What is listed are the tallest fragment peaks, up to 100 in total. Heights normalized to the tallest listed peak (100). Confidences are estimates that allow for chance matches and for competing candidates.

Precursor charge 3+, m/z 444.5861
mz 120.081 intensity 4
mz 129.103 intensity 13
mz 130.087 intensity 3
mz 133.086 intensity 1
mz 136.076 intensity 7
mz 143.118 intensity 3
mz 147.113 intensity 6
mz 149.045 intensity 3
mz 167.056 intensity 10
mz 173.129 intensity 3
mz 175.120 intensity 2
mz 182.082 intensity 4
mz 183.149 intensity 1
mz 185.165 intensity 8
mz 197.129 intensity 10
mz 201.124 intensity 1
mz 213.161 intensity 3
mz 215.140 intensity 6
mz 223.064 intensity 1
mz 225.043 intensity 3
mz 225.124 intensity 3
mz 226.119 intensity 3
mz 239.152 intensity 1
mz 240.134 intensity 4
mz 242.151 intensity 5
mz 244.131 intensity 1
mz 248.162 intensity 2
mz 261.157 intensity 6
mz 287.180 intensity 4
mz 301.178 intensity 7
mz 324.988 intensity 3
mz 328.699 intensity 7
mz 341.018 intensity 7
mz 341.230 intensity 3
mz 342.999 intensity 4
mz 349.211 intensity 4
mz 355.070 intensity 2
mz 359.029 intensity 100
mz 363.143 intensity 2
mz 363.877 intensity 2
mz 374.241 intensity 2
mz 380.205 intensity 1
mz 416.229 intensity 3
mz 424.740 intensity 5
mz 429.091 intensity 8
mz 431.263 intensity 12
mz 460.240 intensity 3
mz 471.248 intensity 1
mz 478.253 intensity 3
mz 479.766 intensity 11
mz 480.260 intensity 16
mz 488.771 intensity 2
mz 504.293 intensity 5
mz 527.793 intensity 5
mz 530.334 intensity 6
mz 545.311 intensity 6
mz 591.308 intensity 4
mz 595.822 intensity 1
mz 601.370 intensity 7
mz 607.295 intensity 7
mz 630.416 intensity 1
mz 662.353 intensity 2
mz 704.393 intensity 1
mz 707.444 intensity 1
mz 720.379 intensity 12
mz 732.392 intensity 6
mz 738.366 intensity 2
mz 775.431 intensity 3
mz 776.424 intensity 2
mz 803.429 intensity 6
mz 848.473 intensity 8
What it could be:
1. ELLQKLEETTK (confidence 99%)
Modifications: none; Intensity explained: 28%; Backbone bonds with an ion: 9 of 10; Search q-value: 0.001; Protein's organism: Mus musculus; Observed mass: 1330.736 Da
Identified fragments: 147.11 y1, 248.16 y2, 349.21 y3, 478.25 y4, 607.30 y5, 720.38 y6, 848.47 y7, 424.74 y7^2, 488.77 y8^2, 545.31 y9^2, 363.88 y9^3, 129.10 y1-H2O, 130.09 y1-NH3, 460.24 y4-H2O, 416.23 y7-NH3^2, 479.77 y8-H2O^2, 480.26 y8-NH3^2, 225.12 b2-H2O, 707.44 b6-H2O, 215.14 a2

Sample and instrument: This one is from Mus musculus. Experimental condition: strain: Neuro2A; material: cells; genotype: BioID-EML1 wild type; treatment: biotin; dose: 0.05 mM; extract: streptavidin pull-down of biotinylated proteins. The enzyme used for digestion was trypsin. Recorded with HCD fragmentation (instrument: Q Exactive).